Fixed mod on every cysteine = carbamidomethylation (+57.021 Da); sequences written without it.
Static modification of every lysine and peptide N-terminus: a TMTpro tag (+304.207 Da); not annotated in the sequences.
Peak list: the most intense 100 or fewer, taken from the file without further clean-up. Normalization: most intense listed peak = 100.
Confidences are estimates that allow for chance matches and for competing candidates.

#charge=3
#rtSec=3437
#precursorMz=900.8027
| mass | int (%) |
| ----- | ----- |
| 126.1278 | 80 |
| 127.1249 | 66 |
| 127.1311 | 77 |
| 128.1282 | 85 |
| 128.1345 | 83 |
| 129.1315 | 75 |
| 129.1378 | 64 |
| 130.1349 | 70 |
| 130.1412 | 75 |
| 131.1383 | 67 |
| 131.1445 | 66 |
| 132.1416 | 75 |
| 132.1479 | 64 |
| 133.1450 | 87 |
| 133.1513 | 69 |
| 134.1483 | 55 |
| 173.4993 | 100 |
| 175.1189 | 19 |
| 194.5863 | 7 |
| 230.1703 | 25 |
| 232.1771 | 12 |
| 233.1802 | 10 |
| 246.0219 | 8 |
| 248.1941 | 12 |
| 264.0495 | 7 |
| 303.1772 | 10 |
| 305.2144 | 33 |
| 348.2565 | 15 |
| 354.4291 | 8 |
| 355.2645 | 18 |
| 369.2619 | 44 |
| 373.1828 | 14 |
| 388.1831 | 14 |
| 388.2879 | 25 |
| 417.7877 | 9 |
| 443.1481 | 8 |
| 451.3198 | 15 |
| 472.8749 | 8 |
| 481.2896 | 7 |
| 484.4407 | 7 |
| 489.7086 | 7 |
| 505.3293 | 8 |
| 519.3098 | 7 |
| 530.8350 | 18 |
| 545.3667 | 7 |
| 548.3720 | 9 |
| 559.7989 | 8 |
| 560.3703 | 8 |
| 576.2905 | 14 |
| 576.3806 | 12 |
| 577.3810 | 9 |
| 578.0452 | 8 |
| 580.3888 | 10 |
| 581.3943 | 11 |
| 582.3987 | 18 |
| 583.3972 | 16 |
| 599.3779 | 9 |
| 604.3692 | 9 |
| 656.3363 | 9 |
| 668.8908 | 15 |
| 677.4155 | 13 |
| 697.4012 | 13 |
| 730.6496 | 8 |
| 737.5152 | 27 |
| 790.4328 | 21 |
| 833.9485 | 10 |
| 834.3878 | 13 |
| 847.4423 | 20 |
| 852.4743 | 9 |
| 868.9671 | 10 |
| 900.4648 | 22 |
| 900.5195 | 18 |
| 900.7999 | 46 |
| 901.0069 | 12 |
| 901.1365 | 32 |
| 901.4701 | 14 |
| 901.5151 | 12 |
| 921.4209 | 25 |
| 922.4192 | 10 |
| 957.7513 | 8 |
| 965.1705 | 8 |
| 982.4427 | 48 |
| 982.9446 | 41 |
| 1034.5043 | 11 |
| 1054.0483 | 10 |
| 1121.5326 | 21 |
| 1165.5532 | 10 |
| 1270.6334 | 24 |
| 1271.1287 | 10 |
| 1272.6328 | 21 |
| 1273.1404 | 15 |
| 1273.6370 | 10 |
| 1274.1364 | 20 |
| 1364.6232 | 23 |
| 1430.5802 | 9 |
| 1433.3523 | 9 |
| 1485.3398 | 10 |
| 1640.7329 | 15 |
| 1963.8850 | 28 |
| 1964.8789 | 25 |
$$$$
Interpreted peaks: tag reporter 133.1450; tag reporter 128.1282; tag reporter 128.1345; tag reporter 126.1278; tag reporter 127.1311; tag reporter 130.1412; tag reporter 129.1315; tag reporter 132.1416; tag reporter 130.1349; tag reporter 133.1513; tag reporter 131.1383; tag reporter 127.1249; tag reporter 131.1445; tag reporter 129.1378; tag reporter 132.1479; tag reporter 134.1483; y18(2+) 982.4427; precursor(3+) 900.7999; b1(2+) 369.2619; y18(2+) 13C 982.9446; cleaved tag 305.2144; precursor(3+) 13C 901.1365; y18 1963.8850; b1 737.5152; y8 921.4209; y18 13C 1964.8789; y13 1364.6232; b9(2+) 790.4328; y10 1121.5326; y1 175.1189; b4(2+) 530.8350; y15 1640.7329; b6(2+) 668.8908; y4 576.2905; precursor(3+) 13C2 901.4701; y7 834.3878; b7(2+) 697.4012; y9 1034.5043; y8 13C 922.4192; b10(2+) 833.9485; y2 303.1772; b15-H2O(2+) 1054.0483; b5(2+) 604.3692; b2(2+) 417.7877
Call: KPPEFEGGESLSSGNLCQR 99%
Modified residues: only the fixed ones | Molecular formula: C103[13C]14H188N28[15N]4O38S | Monoisotopic mass: 2699.3834 Da | Bonds covered: 13 of 18 | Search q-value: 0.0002 | Source protein: Serine/threonine-protein kinase MARK1 (Mark1, O08678) | Taxon: Rattus norvegicus | Measured neutral mass: 2699.386 Da

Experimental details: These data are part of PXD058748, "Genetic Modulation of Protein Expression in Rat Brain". The material is from Rattus norvegicus. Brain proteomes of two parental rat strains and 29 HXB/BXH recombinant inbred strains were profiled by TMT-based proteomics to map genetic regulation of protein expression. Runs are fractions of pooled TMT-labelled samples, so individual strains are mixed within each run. Experimental condition: material: whole brain. The proteins underwent trypsin digestion. The mass spectrometer used was Orbitrap Fusion, with HCD as the fragmentation method.